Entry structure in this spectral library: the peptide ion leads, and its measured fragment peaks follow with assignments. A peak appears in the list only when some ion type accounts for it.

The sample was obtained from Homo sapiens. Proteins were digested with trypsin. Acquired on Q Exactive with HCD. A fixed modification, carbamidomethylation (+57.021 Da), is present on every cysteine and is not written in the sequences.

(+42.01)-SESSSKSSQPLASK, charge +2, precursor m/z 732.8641
m/z:129.103, height:74, assignment:y1-H2O;
m/z:130.050, height:16, assignment:b1;
m/z:130.087, height:17, assignment:y1-NH3;
m/z:147.113, height:36, assignment:y1;
m/z:159.077, height:8, assignment:int AS;
m/z:183.150, height:12, assignment:int PL-CO;
m/z:211.145, height:11, assignment:int PL;
m/z:216.135, height:38, assignment:y2-H2O;
m/z:234.146, height:100, assignment:y2;
m/z:241.083, height:44, assignment:b2-H2O;
m/z:259.093, height:25, assignment:b2;
m/z:282.182, height:15, assignment:int PLA;
m/z:305.183, height:61, assignment:y3;
m/z:318.131, height:10, assignment:a3;
m/z:328.115, height:25, assignment:b3-H2O;
m/z:346.125, height:32, assignment:b3;
m/z:369.215, height:10, assignment:int PLAS;
m/z:415.147, height:37, assignment:b4-H2O;
m/z:418.266, height:10, assignment:y4;
m/z:466.703, height:17, assignment:b9-H2O++;
m/z:497.310, height:13, assignment:y5-H2O;
m/z:502.179, height:21, assignment:b5-H2O;
m/z:515.320, height:98, assignment:y5;
m/z:516.789, height:14, assignment:y10++;
m/z:524.234, height:19, assignment:b10++;
m/z:560.307, height:24, assignment:y11++;
m/z:603.822, height:48, assignment:y12++;
m/z:668.343, height:23, assignment:y13++;
m/z:717.307, height:9, assignment:b7-H2O;
m/z:723.859, height:54, assignment:precursor-H2O++;
m/z:730.410, height:26, assignment:y7;
m/z:735.317, height:13, assignment:b7;
m/z:799.433, height:10, assignment:y8-H2O;
m/z:817.444, height:68, assignment:y8;
m/z:822.354, height:11, assignment:b8;
m/z:932.399, height:20, assignment:b9-H2O;
m/z:945.539, height:24, assignment:y9;
m/z:950.408, height:61, assignment:b9;
m/z:1032.570, height:29, assignment:y10;
m/z:1119.601, height:19, assignment:y11;
m/z:1160.544, height:12, assignment:b11;
m/z:1206.636, height:16, assignment:y12;
m/z:1231.588, height:10, assignment:b12
Match confidence: 0.99

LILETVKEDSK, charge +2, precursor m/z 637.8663
m/z:129.103, height:31, assignment:y1-H2O;
m/z:130.087, height:8, assignment:y1-NH3;
m/z:147.113, height:16, assignment:y1;
m/z:199.181, height:100, assignment:a2;
m/z:201.124, height:4, assignment:int TV;
m/z:215.140, height:8, assignment:int LE-CO;
m/z:216.135, height:6, assignment:y2-H2O;
m/z:227.176, height:67, assignment:b2;
m/z:234.146, height:50, assignment:y2;
m/z:243.135, height:11, assignment:int LE;
m/z:340.261, height:10, assignment:b3;
m/z:344.181, height:5, assignment:int LET;
m/z:460.206, height:4, assignment:y4-H2O;
m/z:468.239, height:5, assignment:y8++;
m/z:478.217, height:9, assignment:y4;
m/z:515.778, height:7, assignment:y9-H2O++;
m/z:524.781, height:41, assignment:y9++;
m/z:581.323, height:11, assignment:y10++;
m/z:606.311, height:18, assignment:y5;
m/z:705.381, height:12, assignment:y6;
m/z:788.417, height:5, assignment:y7-H2O;
m/z:806.428, height:34, assignment:y7;
m/z:917.459, height:8, assignment:y8-H2O;
m/z:935.470, height:36, assignment:y8;
m/z:1030.545, height:6, assignment:y9-H2O;
m/z:1041.586, height:19, assignment:b9;
m/z:1048.555, height:75, assignment:y9
Match confidence: 0.99

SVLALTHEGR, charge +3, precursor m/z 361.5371
m/z:159.113, height:100, assignment:a2;
m/z:175.120, height:29, assignment:y1;
m/z:187.108, height:18, assignment:b2;
m/z:232.141, height:12, assignment:y2;
m/z:249.625, height:21, assignment:y4++;
m/z:300.149, height:20, assignment:y5++;
m/z:356.691, height:17, assignment:y6++;
m/z:383.205, height:8, assignment:y7-H2O++;
m/z:392.210, height:23, assignment:y7++;
m/z:448.752, height:11, assignment:y8++;
m/z:498.243, height:24, assignment:y4;
m/z:599.292, height:40, assignment:y5;
m/z:712.376, height:24, assignment:y6;
m/z:783.411, height:11, assignment:y7
Match confidence: 0.99